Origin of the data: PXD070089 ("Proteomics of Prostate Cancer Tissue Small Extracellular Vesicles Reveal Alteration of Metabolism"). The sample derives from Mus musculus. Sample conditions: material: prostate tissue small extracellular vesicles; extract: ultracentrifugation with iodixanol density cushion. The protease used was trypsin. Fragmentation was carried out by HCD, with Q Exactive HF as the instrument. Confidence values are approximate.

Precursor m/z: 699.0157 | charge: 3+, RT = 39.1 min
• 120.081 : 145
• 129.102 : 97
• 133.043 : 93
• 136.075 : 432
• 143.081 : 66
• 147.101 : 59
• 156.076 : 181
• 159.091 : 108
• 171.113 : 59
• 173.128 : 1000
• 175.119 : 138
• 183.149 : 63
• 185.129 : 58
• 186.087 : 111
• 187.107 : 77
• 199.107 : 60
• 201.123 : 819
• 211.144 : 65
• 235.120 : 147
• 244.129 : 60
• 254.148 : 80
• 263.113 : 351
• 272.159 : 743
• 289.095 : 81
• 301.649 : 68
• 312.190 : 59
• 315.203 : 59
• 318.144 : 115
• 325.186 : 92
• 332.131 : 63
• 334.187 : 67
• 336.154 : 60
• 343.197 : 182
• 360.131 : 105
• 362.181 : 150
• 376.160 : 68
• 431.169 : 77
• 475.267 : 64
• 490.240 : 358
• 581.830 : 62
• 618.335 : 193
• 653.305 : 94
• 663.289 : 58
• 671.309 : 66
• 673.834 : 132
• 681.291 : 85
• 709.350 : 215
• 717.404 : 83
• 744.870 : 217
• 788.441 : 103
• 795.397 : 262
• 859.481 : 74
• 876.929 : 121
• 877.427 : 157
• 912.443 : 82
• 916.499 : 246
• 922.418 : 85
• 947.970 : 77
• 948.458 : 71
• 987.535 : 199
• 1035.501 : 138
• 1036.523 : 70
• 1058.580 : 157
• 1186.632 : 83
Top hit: SLAAYTAAC[Carbamidomethyl]QAAGAAVKPW[Dioxidation]R, probability 0.90
Molecular formula: C91H143N27O28S
Monoisotopic mass: 2094.0317 Da
Matched intensity: 74%
Observed mass: 2094.025 Da
Stretches of unproven order: S1-L2, P18-W19
Peak assignments: 133.043 = imm. C(cam) | 136.075 = imm. Y | 143.081 = int(AA) | 159.091 = imm. W | 171.113 = int(AV) | 173.128 = a2 | 175.119 = y1 | 185.129 = int(LA) | 201.123 = b2 | 244.129 = int(TAA) | 254.148 = b3-H2O | 272.159 = b3 | 289.095 = int(C[Carbamidomethyl]Q) | 315.203 = a4 | 318.144 = int(AYT-H2O) | 325.186 = b4-H2O | 336.154 = int(AYT) | 343.197 = b4 | 360.131 = int(AC[Carbamidomethyl]Q) | 376.160 = y2-NH3 | 431.169 = int(AAC[Carbamidomethyl]Q) | 490.240 = y3 | 618.335 = y4 | 673.834 = y12^2+ | 709.350 = y13^2+ | 717.404 = y5 | 744.870 = y14^2+ | 788.441 = y6 | 795.397 = y15^2+ | 859.481 = y7 | 876.929 = y16^2+ | 877.427 = y16^2+ isotope | 912.443 = y17^2+ | 916.499 = y8 | 947.970 = y18^2+ | 987.535 = y9 | 1058.580 = y10 | 1186.632 = y11